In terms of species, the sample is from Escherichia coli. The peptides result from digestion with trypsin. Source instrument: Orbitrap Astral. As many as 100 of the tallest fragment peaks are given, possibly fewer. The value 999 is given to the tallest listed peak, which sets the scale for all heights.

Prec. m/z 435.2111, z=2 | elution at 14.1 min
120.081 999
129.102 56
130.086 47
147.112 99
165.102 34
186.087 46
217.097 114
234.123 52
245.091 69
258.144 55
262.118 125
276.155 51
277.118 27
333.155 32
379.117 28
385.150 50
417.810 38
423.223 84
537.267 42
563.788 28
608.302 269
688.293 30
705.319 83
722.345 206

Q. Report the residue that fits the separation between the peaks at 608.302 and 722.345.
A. A difference of 114.043 is observed; it matches asparagine (N), residue mass 114.043.

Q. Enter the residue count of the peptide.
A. It contains 7 residues.

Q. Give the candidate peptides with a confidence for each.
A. {"FNANFEK": "secure, 99%"}

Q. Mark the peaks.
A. y1 at 147.112; y2 at 276.155; y3 at 423.223; y4 at 537.267; y5 at 608.302; y6 at 722.345; b2 at 262.118; b3 at 333.155; y1-H2O at 129.102; y1-NH3 at 130.086; y2-H2O at 258.144; y6-NH3 at 705.319; b2-NH3 at 245.091; a2 at 234.123; internal NA at 186.087; internal FE at 277.118; imm. F at 120.081